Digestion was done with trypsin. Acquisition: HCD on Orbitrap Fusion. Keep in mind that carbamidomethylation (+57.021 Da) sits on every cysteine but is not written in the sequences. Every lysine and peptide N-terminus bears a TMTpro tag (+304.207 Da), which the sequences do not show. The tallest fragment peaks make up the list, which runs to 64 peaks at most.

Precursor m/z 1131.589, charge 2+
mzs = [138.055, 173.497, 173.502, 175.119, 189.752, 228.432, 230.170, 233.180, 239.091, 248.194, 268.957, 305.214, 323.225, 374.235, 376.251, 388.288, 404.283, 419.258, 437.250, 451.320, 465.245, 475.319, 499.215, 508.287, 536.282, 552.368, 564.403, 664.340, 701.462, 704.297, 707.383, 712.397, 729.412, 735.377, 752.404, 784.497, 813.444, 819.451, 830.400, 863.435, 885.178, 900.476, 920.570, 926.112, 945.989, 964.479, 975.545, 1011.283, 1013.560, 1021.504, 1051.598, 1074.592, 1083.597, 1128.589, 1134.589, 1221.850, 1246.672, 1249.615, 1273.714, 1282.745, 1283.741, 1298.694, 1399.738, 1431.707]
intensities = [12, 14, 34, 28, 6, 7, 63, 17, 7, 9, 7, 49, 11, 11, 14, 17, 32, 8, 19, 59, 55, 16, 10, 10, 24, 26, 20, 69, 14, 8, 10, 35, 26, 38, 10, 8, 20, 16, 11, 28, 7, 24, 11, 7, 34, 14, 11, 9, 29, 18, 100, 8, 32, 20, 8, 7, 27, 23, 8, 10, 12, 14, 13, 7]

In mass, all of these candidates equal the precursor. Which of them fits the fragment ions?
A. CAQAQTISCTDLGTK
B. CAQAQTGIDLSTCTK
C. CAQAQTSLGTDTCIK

B. Ion types: b and y; matched: 10 for A, 18 for B and 10 for C.

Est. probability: 0.99
Fragment ions: 305.214 (intact tag) | 437.250 (a1) | 451.320 (y1) | 465.245 (b1) | 508.287 (a2) | 536.282 (b2) | 552.368 (y2) | 664.340 (b3) | 707.383 (a4) | 712.397 (y3) | 735.377 (b4) | 813.444 (y4) | 863.435 (b5) | 900.476 (y5) | 964.479 (b6) | 1013.560 (y6) | 1021.504 (b7) | 1128.589 (y7) | 1134.589 (b8) | 1249.615 (b9) | 1298.694 (y9) | 1399.738 (y10)